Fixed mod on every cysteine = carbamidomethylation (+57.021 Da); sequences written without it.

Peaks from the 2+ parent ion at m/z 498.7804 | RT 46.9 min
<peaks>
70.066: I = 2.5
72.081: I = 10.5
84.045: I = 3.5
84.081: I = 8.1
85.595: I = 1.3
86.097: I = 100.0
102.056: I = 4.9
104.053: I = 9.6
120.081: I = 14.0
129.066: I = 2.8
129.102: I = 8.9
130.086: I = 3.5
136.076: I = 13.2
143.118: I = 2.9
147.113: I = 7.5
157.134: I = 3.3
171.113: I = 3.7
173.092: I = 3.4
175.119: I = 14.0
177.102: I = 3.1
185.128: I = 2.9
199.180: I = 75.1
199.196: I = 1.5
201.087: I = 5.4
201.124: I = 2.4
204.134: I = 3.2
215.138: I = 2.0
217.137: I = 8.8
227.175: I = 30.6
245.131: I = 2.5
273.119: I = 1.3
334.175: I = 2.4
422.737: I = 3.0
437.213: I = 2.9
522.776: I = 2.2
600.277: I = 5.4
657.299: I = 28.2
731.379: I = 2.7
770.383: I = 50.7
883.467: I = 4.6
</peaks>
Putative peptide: IIIGYFDR (almost certain, 99%)
PTMs: none; Chemical formula: C48H73N11O12; Calculated mass: 995.5440 Da; Error: +2.2 ppm; Intensity explained: 76%; Bonds covered: 6 of 7; Protein match: Thioredoxin domain-containing protein (PSYICH_LOCUS3985, A0A9P0CIT8)
Marked peaks: 175.12: y1, 437.21: y3, 600.28: y4, 657.30: y5, 770.38: y6, 883.47: y7, 227.18: b2, 273.12: y2-NH3, 199.18: a2, 143.12: int(IG-CO), 171.11: int(IG), 334.18: int(IGY), 86.10: imm L/I, 120.08: imm F, 136.08: imm Y

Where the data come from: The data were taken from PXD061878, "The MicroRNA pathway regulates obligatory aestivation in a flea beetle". Taxon: Psylliodes chrysocephalus. Sample details: material: whole body, adult females (pool of 4). Digestion protease: trypsin. Tandem mass spectra were obtained on Q Exactive by means of HCD fragmentation.